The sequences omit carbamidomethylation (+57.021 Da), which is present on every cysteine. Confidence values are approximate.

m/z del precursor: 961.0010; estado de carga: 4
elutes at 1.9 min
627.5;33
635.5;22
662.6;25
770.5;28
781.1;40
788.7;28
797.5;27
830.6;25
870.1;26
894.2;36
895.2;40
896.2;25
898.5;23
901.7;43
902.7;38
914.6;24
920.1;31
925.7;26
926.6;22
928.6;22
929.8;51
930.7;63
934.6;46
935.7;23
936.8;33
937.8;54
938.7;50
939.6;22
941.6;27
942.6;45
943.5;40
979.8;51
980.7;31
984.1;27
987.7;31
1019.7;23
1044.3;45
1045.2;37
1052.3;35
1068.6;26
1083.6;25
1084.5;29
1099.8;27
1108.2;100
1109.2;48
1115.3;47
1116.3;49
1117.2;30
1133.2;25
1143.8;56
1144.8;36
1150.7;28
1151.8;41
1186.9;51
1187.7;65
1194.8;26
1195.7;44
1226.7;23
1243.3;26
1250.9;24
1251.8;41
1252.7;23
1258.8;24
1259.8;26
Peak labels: y7 at 788.7 | y16++ at 830.6 | y19++ at 979.8 | y20++ at 1044.3 | y21++ at 1108.2 | y22++ at 1143.8 | y27+++ at 920.1 | b8 at 914.6 | b10 at 1084.5 | b12++ at 635.5 | b18++ at 942.6 | y7-H2O at 770.5 | y9-NH3 at 941.6
Plausible peptides:
1. VSALHDQYGINAAQSAQEVAQVADIVFGAVKPGIM[+15.9949]VK [probable]
PTMs: oxidation on M35 | Intensity explained: 23% | Bond coverage: 9 of 36 | Measured neutral mass: 3839.975 Da | Order not shown by the fragments: V1-Y8, G9-I10, N11-A12, A13-S15, V19-Q21, V22-V30, K31-K37

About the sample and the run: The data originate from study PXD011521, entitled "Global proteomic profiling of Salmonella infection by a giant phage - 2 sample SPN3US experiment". Cells pelleted and boiled in SDS buffer; SDS-PAGE with six gel slices per lane; TCEP reduction, iodoacetamide alkylation, trypsin digestion; label-free HPLC-ESI-MS/MS on an LTQ Orbitrap Velos Pro. The enzyme used for digestion was trypsin. Measurements were performed with LTQ Orbitrap Velos as the instrument. Low-resolution MS/MS; allow 0.5 m/z on fragment masses.